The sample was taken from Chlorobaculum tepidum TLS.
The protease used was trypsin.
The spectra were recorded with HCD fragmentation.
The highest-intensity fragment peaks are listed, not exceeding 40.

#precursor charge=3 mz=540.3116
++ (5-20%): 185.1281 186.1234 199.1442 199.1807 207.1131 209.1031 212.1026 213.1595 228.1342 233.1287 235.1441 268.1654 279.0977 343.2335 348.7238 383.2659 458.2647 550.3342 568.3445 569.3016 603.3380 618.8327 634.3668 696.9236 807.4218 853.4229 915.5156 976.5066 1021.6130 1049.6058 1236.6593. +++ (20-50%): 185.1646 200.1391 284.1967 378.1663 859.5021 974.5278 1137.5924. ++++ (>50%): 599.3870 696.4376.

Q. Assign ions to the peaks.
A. 599.3870 (y6+); 696.4376 (y7+); 348.7238 (y7++); 859.5021 (y8+); 974.5278 (y9+); 1137.5924 (y10+); 569.3016 (y10++); 1236.6593 (y11+); 618.8327 (y11++); 284.1967 (b3+); 383.2659 (b4+); 185.1281 (AL internal); 185.1646 (LV-CO internal); 186.1234 (GK internal); 199.1442 (VV internal); 213.1595 (LV internal); 228.1342 (GLG internal); 268.1654 (PGL internal); 279.0977 (YD internal); 378.1663 (VYD internal); 550.3342 (PPGLGK internal)

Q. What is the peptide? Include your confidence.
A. VALVVYDYPPGLGKK (secure, 98%)

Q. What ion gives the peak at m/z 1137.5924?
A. The ion y10+ accounts for m/z 1137.5924: the last 10 residues (YDYPPGLGKK), charge 1+.